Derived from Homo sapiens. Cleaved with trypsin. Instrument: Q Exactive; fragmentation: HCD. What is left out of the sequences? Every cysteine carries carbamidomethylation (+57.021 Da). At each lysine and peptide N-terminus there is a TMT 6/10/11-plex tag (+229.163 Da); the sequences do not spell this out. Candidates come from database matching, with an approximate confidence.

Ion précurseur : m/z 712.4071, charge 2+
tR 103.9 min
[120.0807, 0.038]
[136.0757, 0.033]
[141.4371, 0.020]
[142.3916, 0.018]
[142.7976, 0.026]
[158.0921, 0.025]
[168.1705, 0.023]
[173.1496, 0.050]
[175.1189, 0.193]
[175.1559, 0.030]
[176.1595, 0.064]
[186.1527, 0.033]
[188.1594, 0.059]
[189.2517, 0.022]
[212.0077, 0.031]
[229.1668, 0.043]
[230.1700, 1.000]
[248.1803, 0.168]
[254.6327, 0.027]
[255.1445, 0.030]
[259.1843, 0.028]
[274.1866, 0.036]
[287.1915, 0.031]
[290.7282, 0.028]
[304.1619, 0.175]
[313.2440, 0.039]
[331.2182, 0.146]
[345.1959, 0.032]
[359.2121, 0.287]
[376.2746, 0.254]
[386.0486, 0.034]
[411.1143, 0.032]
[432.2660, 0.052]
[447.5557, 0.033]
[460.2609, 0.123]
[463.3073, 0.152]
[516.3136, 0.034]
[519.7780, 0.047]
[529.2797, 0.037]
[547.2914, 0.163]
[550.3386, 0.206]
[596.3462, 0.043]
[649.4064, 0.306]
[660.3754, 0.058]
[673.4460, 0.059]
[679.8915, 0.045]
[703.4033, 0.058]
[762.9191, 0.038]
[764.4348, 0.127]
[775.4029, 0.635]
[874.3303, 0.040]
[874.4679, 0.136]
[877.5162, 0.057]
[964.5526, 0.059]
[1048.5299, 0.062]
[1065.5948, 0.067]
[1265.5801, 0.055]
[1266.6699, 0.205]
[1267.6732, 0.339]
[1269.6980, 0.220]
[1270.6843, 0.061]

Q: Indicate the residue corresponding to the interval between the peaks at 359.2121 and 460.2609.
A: A difference of 101.0488 is observed; it matches threonine (T), residue mass 101.0477.

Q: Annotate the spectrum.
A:
376.2746,y1
463.3073,y2
550.3386,y3
649.4064,y4
764.4348,y5
877.5162,y6
964.5526,y7
1065.5948,y8
359.2121,b1
460.2609,b2
547.2914,b3
660.3754,b4
775.4029,b5
874.4679,b6
1048.5299,b8
529.2797,b3-H2O
331.2182,a1
432.2660,a2
703.4033,parent-H2O²⁺
230.1700,tag ion

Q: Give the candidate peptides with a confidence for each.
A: ETSLDVSSK (confidence 0.99)

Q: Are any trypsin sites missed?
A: Count: 0.

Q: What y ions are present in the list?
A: y1, y2, y3, y4, y5, y6, y7 and y8.

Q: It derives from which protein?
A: Microtubule-associated protein 1A (MAP1A, P78559), residues 1207 to 1215.

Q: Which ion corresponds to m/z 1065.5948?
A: Ion: y8. m/z: 1065.5948. Corresponds to the last 8 residues (TSLDVSSK), charge 1+.